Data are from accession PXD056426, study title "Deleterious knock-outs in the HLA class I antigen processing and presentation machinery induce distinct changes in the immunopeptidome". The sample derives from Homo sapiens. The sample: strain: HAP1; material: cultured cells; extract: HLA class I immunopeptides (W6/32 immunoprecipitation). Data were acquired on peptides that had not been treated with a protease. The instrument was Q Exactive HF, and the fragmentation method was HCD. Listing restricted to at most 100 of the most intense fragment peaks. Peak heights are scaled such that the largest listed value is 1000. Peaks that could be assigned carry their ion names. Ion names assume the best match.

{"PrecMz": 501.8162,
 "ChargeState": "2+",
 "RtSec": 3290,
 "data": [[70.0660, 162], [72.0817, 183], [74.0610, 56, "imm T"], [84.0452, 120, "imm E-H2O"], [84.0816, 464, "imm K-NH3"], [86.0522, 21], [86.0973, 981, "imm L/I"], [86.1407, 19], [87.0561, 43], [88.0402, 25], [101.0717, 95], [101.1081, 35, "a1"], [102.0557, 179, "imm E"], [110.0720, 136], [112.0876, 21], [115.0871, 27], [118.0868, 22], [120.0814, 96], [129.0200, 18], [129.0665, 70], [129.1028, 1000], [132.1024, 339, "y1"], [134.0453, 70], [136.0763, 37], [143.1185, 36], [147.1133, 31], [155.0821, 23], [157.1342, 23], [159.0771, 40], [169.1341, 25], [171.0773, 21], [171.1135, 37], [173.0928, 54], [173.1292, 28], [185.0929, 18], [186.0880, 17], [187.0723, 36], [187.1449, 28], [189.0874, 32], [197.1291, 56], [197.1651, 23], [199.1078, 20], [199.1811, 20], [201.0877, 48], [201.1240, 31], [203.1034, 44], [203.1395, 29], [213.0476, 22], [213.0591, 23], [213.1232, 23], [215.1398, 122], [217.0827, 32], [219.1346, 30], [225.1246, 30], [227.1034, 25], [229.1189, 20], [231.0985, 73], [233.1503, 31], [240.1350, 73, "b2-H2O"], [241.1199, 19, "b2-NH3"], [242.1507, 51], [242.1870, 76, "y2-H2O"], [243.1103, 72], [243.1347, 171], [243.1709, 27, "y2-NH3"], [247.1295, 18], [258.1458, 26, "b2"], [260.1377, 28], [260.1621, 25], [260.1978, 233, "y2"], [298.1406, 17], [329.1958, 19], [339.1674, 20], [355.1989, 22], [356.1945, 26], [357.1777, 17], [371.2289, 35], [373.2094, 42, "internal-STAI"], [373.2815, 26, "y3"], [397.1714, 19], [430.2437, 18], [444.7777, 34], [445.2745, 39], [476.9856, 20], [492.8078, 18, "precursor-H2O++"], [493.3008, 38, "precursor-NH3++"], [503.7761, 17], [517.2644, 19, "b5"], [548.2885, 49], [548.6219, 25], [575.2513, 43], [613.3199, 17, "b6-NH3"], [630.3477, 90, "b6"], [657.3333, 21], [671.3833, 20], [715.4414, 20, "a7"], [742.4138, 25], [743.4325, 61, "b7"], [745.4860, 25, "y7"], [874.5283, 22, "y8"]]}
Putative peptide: KESTAIIKL
Est. probability: 0.99
Other contenders: none
Mods: none
Share of listed intensity explained: 43%
Bonds covered: 6 of 8
Protein match: Ras-related GTP-binding protein D (RRAGD, Q9NQL2)
Precursor neutral mass: 1001.618 Da
Stretches of unproven order: S3-A5